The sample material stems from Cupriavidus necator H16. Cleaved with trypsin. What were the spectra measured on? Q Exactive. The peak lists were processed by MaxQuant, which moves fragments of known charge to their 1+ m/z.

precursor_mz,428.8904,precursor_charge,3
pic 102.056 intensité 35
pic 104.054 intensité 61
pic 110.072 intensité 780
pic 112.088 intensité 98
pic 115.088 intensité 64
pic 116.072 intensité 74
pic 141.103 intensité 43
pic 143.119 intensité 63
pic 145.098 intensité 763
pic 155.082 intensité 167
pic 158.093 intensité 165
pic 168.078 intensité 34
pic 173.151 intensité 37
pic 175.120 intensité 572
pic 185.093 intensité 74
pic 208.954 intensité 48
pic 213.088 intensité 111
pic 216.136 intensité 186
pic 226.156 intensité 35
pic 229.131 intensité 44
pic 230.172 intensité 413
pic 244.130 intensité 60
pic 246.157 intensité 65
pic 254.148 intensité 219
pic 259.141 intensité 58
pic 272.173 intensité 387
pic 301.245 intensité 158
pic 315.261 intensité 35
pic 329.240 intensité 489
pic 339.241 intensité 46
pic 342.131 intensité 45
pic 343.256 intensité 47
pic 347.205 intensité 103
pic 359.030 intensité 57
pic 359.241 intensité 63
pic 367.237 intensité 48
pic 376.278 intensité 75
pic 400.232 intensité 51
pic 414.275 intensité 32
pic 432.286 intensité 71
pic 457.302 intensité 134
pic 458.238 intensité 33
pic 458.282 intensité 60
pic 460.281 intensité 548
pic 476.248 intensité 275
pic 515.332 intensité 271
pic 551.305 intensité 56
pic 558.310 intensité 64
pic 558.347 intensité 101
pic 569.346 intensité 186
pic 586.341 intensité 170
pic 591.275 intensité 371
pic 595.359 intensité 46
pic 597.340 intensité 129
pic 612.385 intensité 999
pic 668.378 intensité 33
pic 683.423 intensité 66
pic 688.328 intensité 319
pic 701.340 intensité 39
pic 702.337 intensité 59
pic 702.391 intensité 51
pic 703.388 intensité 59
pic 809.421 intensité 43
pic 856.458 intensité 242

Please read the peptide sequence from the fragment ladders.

The precursor has m/z 428.8904 and charge 3+, which gives a neutral mass of 1283.649 Da.

y series read C-terminus first; origin at water plus a proton (19.018):
y1 175.120: +156.102 = R
y3 347.205: +172.085 = a mass that would fit A + T
y4 476.248: +129.043 = E
y5 591.275: +115.027 = D
y6 688.328: +97.053 = P
From: last y ion; to: whole peptide (MH+); difference: 596.33 = unidentified residues

b fragments, read from the N-terminus, starting with one proton (1.007):
b1 329.240: +328.233 = V with the terminal +229.16
b2 460.281: +131.041 = M
b3 597.340: +137.059 = H
b5 809.421: +212.081 = a mass that would fit D + P

From these steps alone: [TMT6plex]-VMHPDE<gap 172.085>R.

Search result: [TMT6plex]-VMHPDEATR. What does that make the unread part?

- AT: calculated 172.085, observed 172.085
Total: 1283.650 Da calculated, 1283.649 Da from the precursor.

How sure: 99%
Marked peaks: 175.120 [y1+] | 347.205 [y3+] | 476.248 [y4+] | 591.275 [y5+] | 688.328 [y6+] | 329.240 [b1+] | 460.281 [b2+] | 597.340 [b3+] | 809.421 [b5+] | 158.093 [y1-NH3+] | 259.141 [y2-NH3+] | 458.238 [y4-H2O+] | 301.245 [a1+] | 432.286 [a2+] | 569.346 [a3+] | 185.093 [int(PD-CO)] | 213.088 [int(PD)] | 342.131 [int(PDE)] | 102.056 [immonium E] | 104.054 [immonium M] | 110.072 [immonium H] | 112.088 [immonium R-NH3] | 230.172 [cleaved tag]